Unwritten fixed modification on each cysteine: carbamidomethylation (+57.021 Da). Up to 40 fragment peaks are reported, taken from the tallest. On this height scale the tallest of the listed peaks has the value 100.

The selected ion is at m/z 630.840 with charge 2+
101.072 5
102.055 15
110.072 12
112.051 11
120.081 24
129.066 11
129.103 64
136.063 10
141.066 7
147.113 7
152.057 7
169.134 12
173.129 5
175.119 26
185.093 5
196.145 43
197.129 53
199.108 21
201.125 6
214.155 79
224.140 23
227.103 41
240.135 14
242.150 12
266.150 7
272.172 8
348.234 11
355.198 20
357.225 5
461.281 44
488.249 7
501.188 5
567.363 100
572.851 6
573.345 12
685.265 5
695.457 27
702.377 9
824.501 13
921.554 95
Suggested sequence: QLPEKPLLS(ph)R
Estimated confidence: confident, 99%
Modified residues: phosphorylation on S9; Molecular formula: C53H94N15O18P; Theoretical neutral mass: 1259.6639 Da; Explained intensity: 61%; Bond coverage: 2 of 9; Neutral mass: 1259.665 Da; Order not shown by the fragments: Q1-L2, P3-S9
Identified fragments:
a1 101.072
Imm-E 102.055
y1 175.119
int PE-CO 199.108
a2 214.155
b2-H2O 224.140
int PE 227.103
b2 242.150
y6-H3PO4^2 348.234
int PEK 355.198
y3-H3PO4 357.225
y8-H3PO4^2 461.281
y5-H3PO4 567.363
y6-H3PO4 695.457
y7-H3PO4 824.501
y8-H3PO4 921.554

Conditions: The sample derives from Neurospora crassa. The sample: strain: FGSC 2489; genotype: wild type; medium: Vogel's salts, pre-grown on 2% sucrose; treatment: D-xylose; dose: 2 mM; time: 2 minute; extract: IMAC phosphopeptide enrichment. Mass spectrometer: Q Exactive.